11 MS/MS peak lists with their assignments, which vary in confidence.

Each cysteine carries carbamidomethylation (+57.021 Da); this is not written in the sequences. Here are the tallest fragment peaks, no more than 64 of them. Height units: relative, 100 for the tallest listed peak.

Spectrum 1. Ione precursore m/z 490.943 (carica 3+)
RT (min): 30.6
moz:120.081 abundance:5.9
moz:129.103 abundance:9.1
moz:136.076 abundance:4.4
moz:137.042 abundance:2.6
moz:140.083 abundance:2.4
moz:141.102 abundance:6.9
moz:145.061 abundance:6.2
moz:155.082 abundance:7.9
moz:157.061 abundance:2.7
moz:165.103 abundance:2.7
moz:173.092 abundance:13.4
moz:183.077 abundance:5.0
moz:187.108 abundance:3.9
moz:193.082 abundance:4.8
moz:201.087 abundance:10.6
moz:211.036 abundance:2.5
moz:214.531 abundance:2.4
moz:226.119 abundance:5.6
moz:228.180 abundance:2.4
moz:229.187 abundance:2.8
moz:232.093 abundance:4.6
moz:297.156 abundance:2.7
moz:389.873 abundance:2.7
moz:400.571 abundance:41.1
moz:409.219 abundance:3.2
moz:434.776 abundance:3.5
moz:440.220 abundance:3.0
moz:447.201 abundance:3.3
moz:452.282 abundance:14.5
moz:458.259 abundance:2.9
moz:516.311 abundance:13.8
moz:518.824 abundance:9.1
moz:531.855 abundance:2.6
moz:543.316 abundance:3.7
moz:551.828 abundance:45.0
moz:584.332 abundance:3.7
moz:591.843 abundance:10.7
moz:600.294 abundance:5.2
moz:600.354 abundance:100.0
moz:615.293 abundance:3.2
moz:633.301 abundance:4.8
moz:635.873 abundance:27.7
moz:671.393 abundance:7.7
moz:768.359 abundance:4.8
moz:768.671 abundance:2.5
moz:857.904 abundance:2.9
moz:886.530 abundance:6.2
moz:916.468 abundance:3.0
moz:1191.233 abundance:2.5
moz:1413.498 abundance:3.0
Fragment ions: 409.219 [y3 +RAY], 452.282 [y7++], 516.311 [y8++ +Q], 551.828 [y9++ +A], 600.354 [y10++ +P], 400.571 [y10+++], 635.873 [y11++ +A], 671.393 [y12++ +A], 201.087 [b2 +EA], 886.530 [y7-NH3], 543.316 [y9-NH3++], 591.843 [y10-NH3++], 183.077 [b2-H2O], 173.092 [a2], 226.119 [int(QP)], 297.156 [int(PAQ)], 136.076 [Y immonium]
Match: EAAPAQPLKRRAY
Probability: 0.99
Calculated mass: 1469.8103 Da | Explained intensity: 70% | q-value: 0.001 | Protein: Metastasis-associated protein MTA3 (LOC113504993, A0A7E5WRR6)

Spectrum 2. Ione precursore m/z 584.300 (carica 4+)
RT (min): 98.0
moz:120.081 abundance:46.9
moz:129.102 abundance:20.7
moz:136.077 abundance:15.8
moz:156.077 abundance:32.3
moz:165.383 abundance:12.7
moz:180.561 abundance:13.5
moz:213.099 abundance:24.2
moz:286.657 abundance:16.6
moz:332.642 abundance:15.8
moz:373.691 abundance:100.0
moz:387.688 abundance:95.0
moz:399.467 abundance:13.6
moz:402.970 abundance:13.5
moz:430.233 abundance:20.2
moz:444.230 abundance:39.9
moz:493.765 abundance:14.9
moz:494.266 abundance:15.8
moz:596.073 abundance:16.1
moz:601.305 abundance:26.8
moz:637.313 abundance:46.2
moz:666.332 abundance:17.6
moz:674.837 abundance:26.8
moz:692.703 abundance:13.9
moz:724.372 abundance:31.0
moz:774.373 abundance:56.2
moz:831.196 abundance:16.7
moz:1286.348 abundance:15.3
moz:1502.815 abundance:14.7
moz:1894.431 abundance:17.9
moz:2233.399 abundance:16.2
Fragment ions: 156.077 [y1 +H], 213.099 [y2 +G], 601.305 [y10++], 674.837 [y11++ +F], 724.372 [y12++ +V], 637.313 [b5], 774.373 [b6 +H], 387.688 [b6++], 444.230 [b7++ +L], 493.765 [b8++ +V], 120.081 [F immonium], 494.266 [b8++ isotope]
Match: DARFFHLVFEEEFGRIKGH
Probability: 0.90
Calculated mass: 2333.1705 Da | Explained intensity: 55% | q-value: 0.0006 | Protein: Eukaryotic translation initiation factor 3 subunit I (LOC113494477, A0A7E5VK21)

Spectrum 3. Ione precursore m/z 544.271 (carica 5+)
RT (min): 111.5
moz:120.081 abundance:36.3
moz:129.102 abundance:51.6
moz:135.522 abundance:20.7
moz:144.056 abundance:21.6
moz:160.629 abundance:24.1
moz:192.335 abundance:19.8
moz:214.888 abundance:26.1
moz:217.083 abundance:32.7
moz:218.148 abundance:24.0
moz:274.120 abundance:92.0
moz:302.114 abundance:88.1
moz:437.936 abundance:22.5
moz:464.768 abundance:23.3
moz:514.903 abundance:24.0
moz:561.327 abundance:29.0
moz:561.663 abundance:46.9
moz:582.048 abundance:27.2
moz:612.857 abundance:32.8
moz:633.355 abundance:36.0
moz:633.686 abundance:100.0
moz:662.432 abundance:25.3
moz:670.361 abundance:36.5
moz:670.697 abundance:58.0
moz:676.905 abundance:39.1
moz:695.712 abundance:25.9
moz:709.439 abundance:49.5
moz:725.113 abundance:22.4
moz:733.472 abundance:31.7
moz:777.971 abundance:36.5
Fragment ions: 662.432 [y5], 733.472 [y6 +A], 612.857 [y10++], 676.905 [y11++ +K], 561.327 [y14+++ +ETV], 633.355 [y16+++ +SE], 302.114 [b2 +DW], 274.120 [a2], 120.081 [F immonium], 561.663 [y14+++ isotope]
Match: DWMNSGESEETVKKYAEAVRKLF
Probability: 0.90
Calculated mass: 2716.3167 Da | Explained intensity: 41% | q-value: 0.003 | Protein: 28S ribosomal protein S35, mitochondrial (LOC113508990, A0A7E5X5V2)

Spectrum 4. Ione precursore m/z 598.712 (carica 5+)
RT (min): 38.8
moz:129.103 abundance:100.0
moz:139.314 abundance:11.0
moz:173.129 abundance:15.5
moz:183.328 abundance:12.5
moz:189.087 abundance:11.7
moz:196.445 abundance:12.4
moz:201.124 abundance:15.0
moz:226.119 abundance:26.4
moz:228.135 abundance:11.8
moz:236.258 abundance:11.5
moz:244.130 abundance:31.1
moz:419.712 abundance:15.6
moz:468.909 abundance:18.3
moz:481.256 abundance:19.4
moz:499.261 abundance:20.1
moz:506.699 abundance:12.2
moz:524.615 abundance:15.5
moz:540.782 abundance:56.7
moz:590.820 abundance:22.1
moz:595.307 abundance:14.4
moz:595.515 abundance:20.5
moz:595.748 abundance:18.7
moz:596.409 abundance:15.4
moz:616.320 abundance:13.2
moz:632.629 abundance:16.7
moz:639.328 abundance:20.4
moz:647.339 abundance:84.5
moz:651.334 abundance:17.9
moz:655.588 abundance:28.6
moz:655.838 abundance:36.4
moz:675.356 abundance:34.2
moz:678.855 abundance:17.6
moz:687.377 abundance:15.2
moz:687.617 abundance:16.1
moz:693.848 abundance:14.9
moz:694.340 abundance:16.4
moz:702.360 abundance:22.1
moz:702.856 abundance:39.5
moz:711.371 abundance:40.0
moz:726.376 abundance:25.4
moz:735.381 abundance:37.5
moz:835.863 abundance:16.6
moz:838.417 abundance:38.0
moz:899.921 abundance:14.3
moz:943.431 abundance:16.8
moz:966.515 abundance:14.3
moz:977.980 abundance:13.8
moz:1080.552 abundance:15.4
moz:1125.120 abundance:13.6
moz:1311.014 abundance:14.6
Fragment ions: 675.356 [y6], 838.417 [y7 +Y], 419.712 [y7++], 966.515 [y8 +K], 1080.552 [y9 +N], 540.782 [y9++], 647.339 [y11++ +NV], 711.371 [y12++ +Q], 244.130 [b2 +DK], 943.431 [b8], 735.381 [b13++], 129.103 [y1-H2O], 702.360 [y12-H2O++], 702.856 [y12-NH3++], 226.119 [b2-H2O], 726.376 [b13-H2O++], 595.307 [parent-NH3^5], 173.129 [int(SI-CO)], 201.124 [int(SI)], 228.135 [int(VQ)]
Match: DKKPEEDTPKSITVQNVNKYGNNSRK
Probability: 0.90
Calculated mass: 2988.5265 Da | Explained intensity: 56% | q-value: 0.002 | Protein: Ankyrin repeat domain-containing protein 17 isoform X1 (LOC113496677, A0A7E5VUF2)

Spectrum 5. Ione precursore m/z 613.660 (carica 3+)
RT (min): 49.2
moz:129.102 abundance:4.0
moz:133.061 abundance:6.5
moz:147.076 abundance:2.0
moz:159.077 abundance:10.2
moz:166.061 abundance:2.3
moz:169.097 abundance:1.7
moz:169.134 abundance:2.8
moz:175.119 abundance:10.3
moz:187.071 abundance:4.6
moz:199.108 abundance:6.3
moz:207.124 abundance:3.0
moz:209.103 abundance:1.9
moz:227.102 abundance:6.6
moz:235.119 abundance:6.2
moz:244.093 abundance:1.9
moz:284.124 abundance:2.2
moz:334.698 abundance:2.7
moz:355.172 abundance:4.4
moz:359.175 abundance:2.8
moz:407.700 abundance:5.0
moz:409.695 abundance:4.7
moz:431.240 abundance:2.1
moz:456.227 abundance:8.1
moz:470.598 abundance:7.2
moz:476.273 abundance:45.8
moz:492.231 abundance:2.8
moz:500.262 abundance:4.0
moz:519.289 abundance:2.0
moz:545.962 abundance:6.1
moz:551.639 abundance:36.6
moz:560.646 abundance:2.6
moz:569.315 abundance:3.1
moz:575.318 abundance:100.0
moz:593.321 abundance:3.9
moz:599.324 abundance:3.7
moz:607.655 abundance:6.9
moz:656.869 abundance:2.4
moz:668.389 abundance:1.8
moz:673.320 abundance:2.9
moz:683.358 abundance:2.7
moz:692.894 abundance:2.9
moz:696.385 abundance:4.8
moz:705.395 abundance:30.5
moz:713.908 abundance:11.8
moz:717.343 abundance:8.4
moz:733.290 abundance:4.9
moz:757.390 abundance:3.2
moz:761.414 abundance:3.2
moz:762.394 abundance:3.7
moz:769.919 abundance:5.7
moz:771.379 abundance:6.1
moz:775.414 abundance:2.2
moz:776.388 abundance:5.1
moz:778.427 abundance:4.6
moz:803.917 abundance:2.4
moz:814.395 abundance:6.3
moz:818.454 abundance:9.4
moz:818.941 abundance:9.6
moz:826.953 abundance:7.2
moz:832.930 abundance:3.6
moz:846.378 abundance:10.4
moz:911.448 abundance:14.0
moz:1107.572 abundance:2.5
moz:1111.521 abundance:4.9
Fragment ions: 175.119 [y1 +R], 762.394 [y7], 713.908 [y13++], 778.427 [y14++ +E], 519.289 [y14+++], 826.953 [y15++ +P], 551.639 [y15+++], 575.318 [y16+++ +A], 187.071 [b2 +DA], 284.124 [b3 +P], 776.388 [b15++], 832.930 [b16++ +L], 656.869 [y12-NH3++], 705.395 [y13-NH3++], 769.919 [y14-NH3++], 159.077 [a2], 607.655 [parent-H2O+++]
Match: DAPEPGVRVRTACAALR
Probability: 0.90
Calculated mass: 1837.9581 Da | Explained intensity: 49% | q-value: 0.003

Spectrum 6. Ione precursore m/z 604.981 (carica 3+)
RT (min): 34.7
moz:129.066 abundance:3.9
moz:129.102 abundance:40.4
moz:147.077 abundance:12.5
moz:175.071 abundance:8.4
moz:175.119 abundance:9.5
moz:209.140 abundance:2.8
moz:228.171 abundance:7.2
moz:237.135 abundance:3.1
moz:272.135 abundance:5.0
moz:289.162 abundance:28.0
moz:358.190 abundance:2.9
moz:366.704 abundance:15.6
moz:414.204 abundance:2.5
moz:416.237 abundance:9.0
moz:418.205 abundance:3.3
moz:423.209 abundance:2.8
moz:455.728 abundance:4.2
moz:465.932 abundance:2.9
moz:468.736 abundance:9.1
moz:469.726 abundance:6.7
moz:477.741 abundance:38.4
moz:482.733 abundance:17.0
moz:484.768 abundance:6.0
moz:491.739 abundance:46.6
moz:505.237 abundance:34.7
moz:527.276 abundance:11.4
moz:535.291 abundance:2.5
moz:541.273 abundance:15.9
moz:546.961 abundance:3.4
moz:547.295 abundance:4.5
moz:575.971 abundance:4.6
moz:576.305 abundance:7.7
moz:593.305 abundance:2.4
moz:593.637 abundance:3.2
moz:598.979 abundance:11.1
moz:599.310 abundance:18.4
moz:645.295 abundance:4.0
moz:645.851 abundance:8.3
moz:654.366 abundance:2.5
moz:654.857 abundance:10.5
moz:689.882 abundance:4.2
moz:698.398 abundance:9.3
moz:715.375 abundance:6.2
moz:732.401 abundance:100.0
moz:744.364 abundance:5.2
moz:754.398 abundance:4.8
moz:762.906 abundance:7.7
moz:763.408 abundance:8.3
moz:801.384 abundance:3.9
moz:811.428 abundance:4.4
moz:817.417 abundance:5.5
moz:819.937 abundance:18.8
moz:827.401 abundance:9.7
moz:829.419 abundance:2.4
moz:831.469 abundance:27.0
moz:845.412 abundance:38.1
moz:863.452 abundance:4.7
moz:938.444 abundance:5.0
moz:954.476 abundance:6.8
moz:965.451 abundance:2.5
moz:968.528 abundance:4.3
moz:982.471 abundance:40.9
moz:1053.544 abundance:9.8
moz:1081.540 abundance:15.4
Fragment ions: 175.119 [y1 +R], 289.162 [y2 +N], 418.205 [y3 +E], 505.237 [y4 +S], 732.401 [y6 +KV], 366.704 [y6++], 831.469 [y7 +V], 416.237 [y7++], 968.528 [y8 +H], 484.768 [y8++], 535.291 [y9++ +T], 698.398 [y12++ +ARV], 819.937 [y14++ +NE], 546.961 [y14+++], 863.452 [y15++ +S], 575.971 [y15+++], 175.071 [b2 +SS], 645.295 [b6], 744.364 [b7 +V], 845.412 [b8 +T], 423.209 [b8++], 982.471 [b9 +H], 491.739 [b9++], 1081.540 [b10 +V], 541.273 [b10++], 654.857 [b12++ +KV], 272.135 [y2-NH3], 715.375 [y6-NH3], 358.190 [y6-NH3++], 654.366 [y11-NH3++], 689.882 [y12-NH3++], 754.398 [y13-NH3++], 811.428 [y14-NH3++], 827.401 [b8-H2O], 414.204 [b8-H2O++], 965.451 [b9-NH3], 482.733 [b9-H2O++], 645.851 [b12-H2O++], 147.077 [a2], 817.417 [a8], 954.476 [a9], 1053.544 [a10], 598.979 [parent-H2O+++], 599.310 [parent-NH3+++], 209.140 [int(HV-CO)], 228.171 [int(VK)], 237.135 [int(HV)], 547.295 [y14+++ isotope], 576.305 [y15+++ isotope]
Match: SSNEARVTHVKVSENR
Probability: 0.99
Calculated mass: 1811.9238 Da | Explained intensity: 81% | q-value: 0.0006 | Protein: Uncharacterized protein LOC113496134 (LOC113496134, A0A7E5VRY9)

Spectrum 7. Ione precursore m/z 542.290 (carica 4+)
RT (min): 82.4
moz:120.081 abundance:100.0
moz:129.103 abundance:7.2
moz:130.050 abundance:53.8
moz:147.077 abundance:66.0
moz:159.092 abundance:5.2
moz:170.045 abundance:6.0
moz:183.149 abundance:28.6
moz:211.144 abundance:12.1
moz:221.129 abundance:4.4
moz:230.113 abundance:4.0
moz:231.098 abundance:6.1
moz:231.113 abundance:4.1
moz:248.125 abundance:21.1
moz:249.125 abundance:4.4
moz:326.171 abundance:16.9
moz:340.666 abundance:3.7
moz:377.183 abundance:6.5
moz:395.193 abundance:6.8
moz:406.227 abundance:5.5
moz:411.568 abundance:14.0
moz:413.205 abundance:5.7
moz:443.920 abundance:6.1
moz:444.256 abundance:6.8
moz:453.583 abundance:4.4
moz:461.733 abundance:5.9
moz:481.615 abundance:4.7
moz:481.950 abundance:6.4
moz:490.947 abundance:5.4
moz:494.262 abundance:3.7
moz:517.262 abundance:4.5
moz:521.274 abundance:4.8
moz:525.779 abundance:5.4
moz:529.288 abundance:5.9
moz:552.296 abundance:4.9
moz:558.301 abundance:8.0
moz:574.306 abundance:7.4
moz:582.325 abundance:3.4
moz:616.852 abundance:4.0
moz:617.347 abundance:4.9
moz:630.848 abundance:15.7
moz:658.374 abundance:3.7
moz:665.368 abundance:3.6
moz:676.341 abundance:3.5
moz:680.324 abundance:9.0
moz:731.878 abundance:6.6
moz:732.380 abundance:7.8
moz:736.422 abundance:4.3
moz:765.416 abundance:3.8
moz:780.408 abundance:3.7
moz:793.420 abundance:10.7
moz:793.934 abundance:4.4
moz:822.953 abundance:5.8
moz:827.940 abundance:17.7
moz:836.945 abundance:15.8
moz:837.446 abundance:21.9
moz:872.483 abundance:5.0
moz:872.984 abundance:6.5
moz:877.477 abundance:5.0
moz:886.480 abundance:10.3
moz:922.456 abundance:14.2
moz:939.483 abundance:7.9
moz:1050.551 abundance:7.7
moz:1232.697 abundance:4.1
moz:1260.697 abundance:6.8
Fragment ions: 147.077 [y1 +Q], 248.125 [y2 +T], 395.193 [y3 +F], 494.262 [y4 +V], 680.324 [b5], 340.666 [b5++], 922.456 [b7 +LE], 461.733 [b7++], 1050.551 [b8 +K], 525.779 [b8++], 574.306 [b9++ +P], 1260.697 [b10 +I], 630.848 [b10++], 490.947 [b12+++ +PI], 529.288 [b13+++ +D], 836.945 [b14++ +S], 558.301 [b14+++], 886.480 [b15++ +V], 130.050 [y1-NH3], 230.113 [y2-H2O], 231.098 [y2-NH3], 377.183 [y3-H2O], 517.262 [b8-NH3++], 827.940 [b14-H2O++], 877.477 [b15-H2O++], 1232.697 [a10], 183.149 [int(PI-CO)], 211.144 [int(PI)], 221.129 [int(FT-CO)], 231.113 [int(FT-H2O)], 249.125 [int(FT)], 326.171 [int(PID)], 413.205 [int(PIDS)], 120.081 [F immonium], 159.092 [W immonium], 837.446 [b14++ isotope]
Match: WAREHLEKPIPIDSVFTQ
Probability: 0.99
Calculated mass: 2165.1269 Da | Explained intensity: 77% | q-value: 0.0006 | Protein: 60S ribosomal protein L3 (LOC113506956, A0A7E5WYP5)

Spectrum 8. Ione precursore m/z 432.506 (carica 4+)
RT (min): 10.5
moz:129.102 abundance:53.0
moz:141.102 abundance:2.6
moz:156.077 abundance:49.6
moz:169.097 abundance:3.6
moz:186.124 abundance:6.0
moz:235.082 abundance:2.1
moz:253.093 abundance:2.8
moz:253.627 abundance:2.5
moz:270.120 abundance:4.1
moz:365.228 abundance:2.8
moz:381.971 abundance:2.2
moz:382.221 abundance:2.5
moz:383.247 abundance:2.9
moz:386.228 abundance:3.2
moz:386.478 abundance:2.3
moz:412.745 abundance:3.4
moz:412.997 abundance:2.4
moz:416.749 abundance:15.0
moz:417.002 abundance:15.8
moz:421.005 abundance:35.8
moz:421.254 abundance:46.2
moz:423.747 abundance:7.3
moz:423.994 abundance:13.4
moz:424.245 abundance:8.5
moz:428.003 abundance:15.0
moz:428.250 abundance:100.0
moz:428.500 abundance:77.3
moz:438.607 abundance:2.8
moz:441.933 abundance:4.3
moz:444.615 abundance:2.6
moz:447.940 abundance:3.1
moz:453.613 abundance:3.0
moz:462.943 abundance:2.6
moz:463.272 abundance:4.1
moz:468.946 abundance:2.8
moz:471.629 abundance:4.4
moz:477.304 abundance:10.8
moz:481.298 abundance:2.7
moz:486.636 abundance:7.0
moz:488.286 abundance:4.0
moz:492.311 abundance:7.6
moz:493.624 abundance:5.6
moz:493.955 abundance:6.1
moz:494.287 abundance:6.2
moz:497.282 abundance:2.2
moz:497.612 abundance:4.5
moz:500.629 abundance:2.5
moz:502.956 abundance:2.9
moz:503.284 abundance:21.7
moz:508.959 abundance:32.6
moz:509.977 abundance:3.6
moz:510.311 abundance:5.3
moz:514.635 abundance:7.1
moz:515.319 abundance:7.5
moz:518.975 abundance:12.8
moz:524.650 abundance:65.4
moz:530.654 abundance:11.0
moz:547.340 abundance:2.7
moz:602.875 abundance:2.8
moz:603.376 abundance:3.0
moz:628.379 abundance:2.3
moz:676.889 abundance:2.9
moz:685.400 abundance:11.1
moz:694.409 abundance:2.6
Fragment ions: 156.077 [y1 +H], 270.120 [y2 +N], 253.627 [y4++ +HV], 514.635 [y13+++], 386.228 [y13++++], 186.124 [b2 +GK], 383.247 [b7++], 547.340 [b10++ +TAR], 365.228 [b10+++], 453.613 [b12+++ +KH], 486.636 [b13+++ +V], 524.650 [b14+++ +N], 253.093 [y2-NH3], 169.097 [b2-NH3], 602.875 [b11-NH3++], 428.003 [parent-H2O++++], 428.250 [parent-NH3++++], 386.478 [y13++++ isotope], 428.500 [parent-NH3++++ isotope], 603.376 [b11-NH3++ isotope]
Match: GKPRGIRTARKHVNH
Probability: 0.99
Calculated mass: 1725.9975 Da | Explained intensity: 47% | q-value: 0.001 | Protein: Small ribosomal subunit protein uS12 (LOC113494599, A0A7E5VKI7)

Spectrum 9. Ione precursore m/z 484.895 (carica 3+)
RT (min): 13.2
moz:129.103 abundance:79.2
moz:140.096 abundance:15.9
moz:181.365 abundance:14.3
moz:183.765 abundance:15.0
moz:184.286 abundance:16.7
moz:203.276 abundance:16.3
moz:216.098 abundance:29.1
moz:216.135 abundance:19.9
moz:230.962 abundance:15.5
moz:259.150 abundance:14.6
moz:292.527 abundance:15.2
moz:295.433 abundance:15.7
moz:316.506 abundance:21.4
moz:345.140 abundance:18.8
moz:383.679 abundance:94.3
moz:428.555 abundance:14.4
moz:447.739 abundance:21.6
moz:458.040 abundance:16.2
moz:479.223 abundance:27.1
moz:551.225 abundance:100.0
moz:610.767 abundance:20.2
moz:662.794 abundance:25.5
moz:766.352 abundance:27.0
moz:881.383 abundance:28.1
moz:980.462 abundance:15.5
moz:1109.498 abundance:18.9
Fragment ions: 551.225 [y4], 766.352 [y6 +SK], 383.679 [y6++], 881.383 [y7 +D], 1109.498 [y9 +EV], 662.794 [y11++ +SQ], 216.135 [b2 +KS], 610.767 [y10-NH3++], 479.223 [parent-NH3+++], 216.098 [int(SQ)], 345.140 [int(SQE)]
Match: KSQEVDSKSREC
Probability: 0.99
Calculated mass: 1451.6675 Da | Explained intensity: 57% | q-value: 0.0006 | Protein: Kinesin-like protein (LOC113504608, A0A7E5WR31)

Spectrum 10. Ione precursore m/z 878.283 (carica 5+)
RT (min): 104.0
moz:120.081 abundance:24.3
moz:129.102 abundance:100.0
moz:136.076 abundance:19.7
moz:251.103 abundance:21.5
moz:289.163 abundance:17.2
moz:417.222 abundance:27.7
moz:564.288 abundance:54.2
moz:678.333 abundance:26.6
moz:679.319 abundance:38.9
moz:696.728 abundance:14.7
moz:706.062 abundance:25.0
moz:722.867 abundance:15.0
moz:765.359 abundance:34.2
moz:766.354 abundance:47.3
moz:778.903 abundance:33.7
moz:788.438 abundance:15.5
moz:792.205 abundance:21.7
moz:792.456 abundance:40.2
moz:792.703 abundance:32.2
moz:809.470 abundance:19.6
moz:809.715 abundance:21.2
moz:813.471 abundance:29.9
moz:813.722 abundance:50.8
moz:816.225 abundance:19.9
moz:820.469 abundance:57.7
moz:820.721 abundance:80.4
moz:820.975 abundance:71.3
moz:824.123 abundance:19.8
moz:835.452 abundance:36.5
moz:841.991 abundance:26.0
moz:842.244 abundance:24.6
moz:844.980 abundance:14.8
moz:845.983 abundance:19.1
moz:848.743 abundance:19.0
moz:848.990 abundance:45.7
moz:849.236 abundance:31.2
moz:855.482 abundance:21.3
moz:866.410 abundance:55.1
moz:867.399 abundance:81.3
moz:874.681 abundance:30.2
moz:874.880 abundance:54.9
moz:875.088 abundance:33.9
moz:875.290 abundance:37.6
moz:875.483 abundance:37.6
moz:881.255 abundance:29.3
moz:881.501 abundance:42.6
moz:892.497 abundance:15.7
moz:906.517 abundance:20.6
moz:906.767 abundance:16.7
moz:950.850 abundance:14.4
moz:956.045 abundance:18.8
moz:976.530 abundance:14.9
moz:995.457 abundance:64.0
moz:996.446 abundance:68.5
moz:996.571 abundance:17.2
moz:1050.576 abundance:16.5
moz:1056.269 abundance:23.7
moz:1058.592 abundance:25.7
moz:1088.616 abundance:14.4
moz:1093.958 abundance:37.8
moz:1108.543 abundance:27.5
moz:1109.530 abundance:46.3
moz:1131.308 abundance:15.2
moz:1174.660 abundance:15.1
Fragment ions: 289.163 [y2 +NR], 417.222 [y3 +Q], 564.288 [y4 +F], 678.333 [y5 +N], 765.359 [y6 +S], 866.410 [y7 +T], 995.457 [y8 +E], 1108.543 [y9 +L], 906.517 [y23+++], 778.903 [b13++], 835.452 [b14++ +I], 956.045 [b16++ +IK], 1131.308 [b29+++], 251.103 [a2], 874.681 [parent-NH3^5], 120.081 [F immonium], 136.076 [Y immonium], 874.880 [parent-NH3^5 isotope], 875.088 [parent-NH3^5 2nd isotope], 875.290 [parent-NH3^5 3rd isotope]
Match: DYKDSLKQKAEHLIIKGFPEKIVKLNELLETSNFQNR as its M+1 isotope
Probability: 0.80
Lower-ranked matches: DYKDSLKQKAEHLIIKGFPEKIVKLNELLETSN[Deamidated]FQNR (0.05)
Either deamidation, or the instrument picked a heavier isotope.
Protein: Proteasome activator complex subunit 3 isoform X1 (LOC113498463, A0A7E5W0X8)

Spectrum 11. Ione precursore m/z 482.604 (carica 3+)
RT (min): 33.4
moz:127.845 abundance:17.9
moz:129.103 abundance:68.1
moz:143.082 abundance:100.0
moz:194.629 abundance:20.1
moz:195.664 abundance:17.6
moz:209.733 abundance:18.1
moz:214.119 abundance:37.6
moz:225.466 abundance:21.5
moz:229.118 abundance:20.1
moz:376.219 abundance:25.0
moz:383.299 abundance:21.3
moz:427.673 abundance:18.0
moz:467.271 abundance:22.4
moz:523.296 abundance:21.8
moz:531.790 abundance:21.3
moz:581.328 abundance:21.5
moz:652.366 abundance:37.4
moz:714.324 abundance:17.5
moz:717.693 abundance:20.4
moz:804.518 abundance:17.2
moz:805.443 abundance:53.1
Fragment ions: 376.219 [y4], 805.443 [y9], 467.271 [y10++ +K], 531.790 [y11++ +E], 581.328 [y12++ +V], 652.366 [y14++ +AA], 143.082 [b2 +AA], 214.119 [b3 +A], 129.103 [y1-H2O], 229.118 [int(VE)]
Match: AAAAVEKGTSAIGTAK
Probability: 0.90
Calculated mass: 1444.7886 Da | Explained intensity: 66% | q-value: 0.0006 | Protein: Perilipin-4-like isoform X1 (LOC113502218, A0A7E5WFK9)

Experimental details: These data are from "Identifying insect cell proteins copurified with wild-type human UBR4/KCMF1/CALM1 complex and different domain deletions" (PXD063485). The sample material stems from Trichoplusia ni. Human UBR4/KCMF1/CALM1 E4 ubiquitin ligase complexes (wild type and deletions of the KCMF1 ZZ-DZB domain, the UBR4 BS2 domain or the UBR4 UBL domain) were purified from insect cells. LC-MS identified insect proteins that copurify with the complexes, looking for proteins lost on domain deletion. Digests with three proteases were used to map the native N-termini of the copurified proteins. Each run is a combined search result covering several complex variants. The digestion used Asp-N. Instrument = Orbitrap Exploris 480; fragmentation = HCD.